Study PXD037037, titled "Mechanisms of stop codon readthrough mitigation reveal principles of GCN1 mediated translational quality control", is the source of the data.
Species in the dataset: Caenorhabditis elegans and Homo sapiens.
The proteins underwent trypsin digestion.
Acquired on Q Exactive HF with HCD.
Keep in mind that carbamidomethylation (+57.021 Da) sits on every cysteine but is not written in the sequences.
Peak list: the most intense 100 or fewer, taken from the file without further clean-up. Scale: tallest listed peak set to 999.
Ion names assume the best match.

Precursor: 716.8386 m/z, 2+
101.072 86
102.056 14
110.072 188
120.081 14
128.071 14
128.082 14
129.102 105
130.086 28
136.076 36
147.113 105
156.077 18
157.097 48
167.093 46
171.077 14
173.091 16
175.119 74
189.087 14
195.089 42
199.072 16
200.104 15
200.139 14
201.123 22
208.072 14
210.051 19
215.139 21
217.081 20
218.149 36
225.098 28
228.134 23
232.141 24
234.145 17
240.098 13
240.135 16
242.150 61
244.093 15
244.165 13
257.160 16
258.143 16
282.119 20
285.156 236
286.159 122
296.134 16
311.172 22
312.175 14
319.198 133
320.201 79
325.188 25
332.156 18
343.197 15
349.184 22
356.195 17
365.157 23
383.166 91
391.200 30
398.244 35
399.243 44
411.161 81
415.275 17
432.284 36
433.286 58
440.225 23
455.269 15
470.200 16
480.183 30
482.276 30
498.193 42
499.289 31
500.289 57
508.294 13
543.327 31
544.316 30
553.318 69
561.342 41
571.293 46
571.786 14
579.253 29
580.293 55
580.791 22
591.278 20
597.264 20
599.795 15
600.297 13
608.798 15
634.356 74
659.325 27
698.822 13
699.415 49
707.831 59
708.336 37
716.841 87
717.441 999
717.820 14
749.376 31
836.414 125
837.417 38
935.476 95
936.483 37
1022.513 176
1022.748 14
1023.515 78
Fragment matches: 175.119: y(1); 349.184: y(3); 634.356: y(6); 749.376: y(7); 836.414: y(8); 935.476: y(9); 1022.513: y(10); 580.293: y(11)^2; 608.798: y(12)^2; 659.325: y(13)^2; 217.081: b(2); 411.161: b(4); 498.193: b(5); 597.264: b(6); 332.156: y(3)-NH3; 571.293: y(11)-H2O^2; 599.795: y(12)-H2O^2; 199.072: b(2)-H2O; 480.183: b(5)-H2O; 579.253: b(6)-H2O; 189.087: a(2); 383.166: a(4); 470.200: a(5); 707.831: precursor-H2O^2; 716.841: precursor^2; 282.119: GHS internal; 296.134: TGH internal; 110.072: H immonium; 580.791: y(11)^2 13C; 600.297: y(12)-H2O^2 13C; 708.336: precursor-H2O^2 13C; 837.417: y(8) 13C; 936.483: y(9) 13C; 1023.515: y(10) 13C
Candidate: DTGHSVSDATISSR
Reliability: near certain
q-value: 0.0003; Species: Caenorhabditis elegans; Measured neutral mass: 1431.663 Da